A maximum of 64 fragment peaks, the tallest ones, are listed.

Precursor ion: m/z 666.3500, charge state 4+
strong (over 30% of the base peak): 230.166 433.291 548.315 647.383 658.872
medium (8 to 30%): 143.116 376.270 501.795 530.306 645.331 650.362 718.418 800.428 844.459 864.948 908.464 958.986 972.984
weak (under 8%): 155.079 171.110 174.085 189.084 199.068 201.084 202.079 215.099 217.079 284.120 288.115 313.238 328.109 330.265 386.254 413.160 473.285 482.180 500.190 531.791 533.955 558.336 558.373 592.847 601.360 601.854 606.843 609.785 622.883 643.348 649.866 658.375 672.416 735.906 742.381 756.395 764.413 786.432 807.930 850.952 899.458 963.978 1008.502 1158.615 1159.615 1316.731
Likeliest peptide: NSLK[+229.1629]GDK[+229.1629]DPGEESEAVDGK[+229.1629] (prob. 99%)
Formula: C104[13C]12H191N26[15N]3O41 | Calculated monoisotopic mass: 2661.4066 Da | Error: -13.4 ppm | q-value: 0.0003 | Neutral mass: 2661.371 Da | Order not fixed by the main ion series: N1-S2, L3-K4, G5-D6, P9-G10
Labelled peaks: 548.315: y3 | 658.872: b8++ | 433.291: y2 | 230.166: tag ion | 647.383: y4 | 800.428: b11++ | 718.418: y5 | 972.984: b14++ | 864.948: b12++ | 650.362: b8-NH3++ | 376.270: y1 | 844.459: b6 | 645.331: int(GDK[+229.1629]D) | 143.116: int(AV-CO) | 530.306: y3-H2O | 908.464: b13++ | 217.079: int(ES) | 284.120: int(PGE) | 899.458: b13-H2O++ | 601.360: b7++ | 202.079: b2 | 473.285: int(DK[+229.1629]) | 413.160: int(PGEE) | 1008.502: b15++ | 649.866: b8-H2O++ | 735.906: b10++ | 155.079: int(PG) | 672.416: b4 | 199.068: int(ES-H2O) | 174.085: a2 | 201.084: int(EA) | 963.978: b14-H2O++ | 1316.731: b8 | 288.115: int(SEA) | 500.190: int(PGEES) | 215.099: int(VD) | 171.110: int(AV) | 533.955: b11+++ | 592.847: b7-NH3++ | 189.084: int(ES-CO) | 558.373: int(SLK[+229.1629])

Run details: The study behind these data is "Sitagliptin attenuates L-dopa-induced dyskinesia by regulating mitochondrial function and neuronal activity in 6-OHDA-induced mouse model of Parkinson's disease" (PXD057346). The sample comes from Mus musculus. Conditions of this sample: run type: fraction series; material: striatum; mixed conditions: vehicle + L-dopa and sitagliptin + L-dopa; fraction: fraction 01. Digestion enzyme: trypsin. How were the spectra acquired? On Orbitrap Exploris 240, using HCD.